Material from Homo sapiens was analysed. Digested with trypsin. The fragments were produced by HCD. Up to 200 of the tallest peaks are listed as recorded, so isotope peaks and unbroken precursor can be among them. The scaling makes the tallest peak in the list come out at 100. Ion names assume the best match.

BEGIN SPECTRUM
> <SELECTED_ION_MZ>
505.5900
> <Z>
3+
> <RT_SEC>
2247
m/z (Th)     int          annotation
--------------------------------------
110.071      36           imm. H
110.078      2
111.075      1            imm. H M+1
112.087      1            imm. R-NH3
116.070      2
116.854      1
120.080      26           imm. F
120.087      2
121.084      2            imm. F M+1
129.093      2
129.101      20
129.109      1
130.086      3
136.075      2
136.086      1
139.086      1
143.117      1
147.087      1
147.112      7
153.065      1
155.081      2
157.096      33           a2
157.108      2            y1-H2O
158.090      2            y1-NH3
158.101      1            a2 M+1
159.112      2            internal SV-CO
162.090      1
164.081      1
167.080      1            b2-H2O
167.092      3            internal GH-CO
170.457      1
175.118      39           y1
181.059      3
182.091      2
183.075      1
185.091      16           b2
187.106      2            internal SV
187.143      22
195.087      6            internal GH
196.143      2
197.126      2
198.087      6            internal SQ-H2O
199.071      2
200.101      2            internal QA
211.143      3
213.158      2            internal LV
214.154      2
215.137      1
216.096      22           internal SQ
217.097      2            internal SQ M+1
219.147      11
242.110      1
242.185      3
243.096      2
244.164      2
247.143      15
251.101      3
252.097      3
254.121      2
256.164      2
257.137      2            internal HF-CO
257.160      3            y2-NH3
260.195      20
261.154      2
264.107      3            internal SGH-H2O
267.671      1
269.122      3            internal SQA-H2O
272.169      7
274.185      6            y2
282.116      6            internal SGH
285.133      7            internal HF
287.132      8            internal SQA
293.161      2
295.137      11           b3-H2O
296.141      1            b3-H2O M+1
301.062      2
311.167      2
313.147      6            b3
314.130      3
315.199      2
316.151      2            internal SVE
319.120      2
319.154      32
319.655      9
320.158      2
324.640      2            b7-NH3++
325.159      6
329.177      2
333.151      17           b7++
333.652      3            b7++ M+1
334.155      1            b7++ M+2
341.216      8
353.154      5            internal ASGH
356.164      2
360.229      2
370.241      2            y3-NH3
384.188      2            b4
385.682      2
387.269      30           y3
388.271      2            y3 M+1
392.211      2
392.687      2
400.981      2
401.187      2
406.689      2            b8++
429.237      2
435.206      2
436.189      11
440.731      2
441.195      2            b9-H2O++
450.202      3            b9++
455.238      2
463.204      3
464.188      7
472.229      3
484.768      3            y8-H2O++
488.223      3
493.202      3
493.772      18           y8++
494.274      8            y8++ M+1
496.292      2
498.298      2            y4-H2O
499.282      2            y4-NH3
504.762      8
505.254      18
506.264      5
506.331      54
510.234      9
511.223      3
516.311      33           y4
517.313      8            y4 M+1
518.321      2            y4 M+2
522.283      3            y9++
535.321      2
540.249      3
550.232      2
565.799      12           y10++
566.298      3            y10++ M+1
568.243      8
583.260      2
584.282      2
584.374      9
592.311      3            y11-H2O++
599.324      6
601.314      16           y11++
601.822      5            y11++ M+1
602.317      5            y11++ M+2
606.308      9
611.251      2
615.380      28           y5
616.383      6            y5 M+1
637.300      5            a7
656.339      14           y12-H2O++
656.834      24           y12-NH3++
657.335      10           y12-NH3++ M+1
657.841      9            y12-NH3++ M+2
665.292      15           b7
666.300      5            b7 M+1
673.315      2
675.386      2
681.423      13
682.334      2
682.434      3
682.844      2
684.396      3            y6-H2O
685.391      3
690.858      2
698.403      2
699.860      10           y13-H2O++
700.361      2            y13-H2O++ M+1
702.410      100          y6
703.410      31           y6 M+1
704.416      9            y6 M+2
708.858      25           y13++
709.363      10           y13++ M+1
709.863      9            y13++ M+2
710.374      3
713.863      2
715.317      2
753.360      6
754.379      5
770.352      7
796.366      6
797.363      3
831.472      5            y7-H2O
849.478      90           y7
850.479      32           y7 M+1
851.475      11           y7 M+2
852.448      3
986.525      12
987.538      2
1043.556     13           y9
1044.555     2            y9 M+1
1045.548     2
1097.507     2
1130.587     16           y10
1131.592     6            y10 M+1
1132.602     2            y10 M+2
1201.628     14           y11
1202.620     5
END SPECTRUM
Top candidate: PSQASGHFSVELVR selected as M+1
How sure: fairly high, 90%
Other candidates: none found
Bond coverage: 13 of 13; Measured neutral mass: 1513.748 Da (M+1 peak); Stretches of unproven order: none